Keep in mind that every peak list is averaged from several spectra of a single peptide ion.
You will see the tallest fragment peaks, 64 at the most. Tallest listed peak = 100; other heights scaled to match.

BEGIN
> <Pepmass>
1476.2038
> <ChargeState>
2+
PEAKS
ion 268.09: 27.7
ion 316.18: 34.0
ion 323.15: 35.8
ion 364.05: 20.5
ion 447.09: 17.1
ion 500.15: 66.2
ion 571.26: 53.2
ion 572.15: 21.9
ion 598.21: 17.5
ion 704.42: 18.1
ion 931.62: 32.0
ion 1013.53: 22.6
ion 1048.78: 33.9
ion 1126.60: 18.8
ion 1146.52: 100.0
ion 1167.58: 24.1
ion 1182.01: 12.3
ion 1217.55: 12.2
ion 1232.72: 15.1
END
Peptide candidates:
  [Acetyl]-ATTSDAAPVAPVEEESTSPAAAEEEPPKK [toss-up, 60%]
Peak labels: 1146.52: y22++; 500.15: b5-H2O; 571.26: b6-H2O; 316.18: b3; 1048.78: y20++; 572.15: b6-H2O isotope; 598.21: y5; 1182.01: y23++; 1217.55: y24++

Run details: In terms of species, the sample is from Zea mays. Tandem mass spectra were obtained by HCD. The fragment scans are low resolution (about ±0.5 m/z).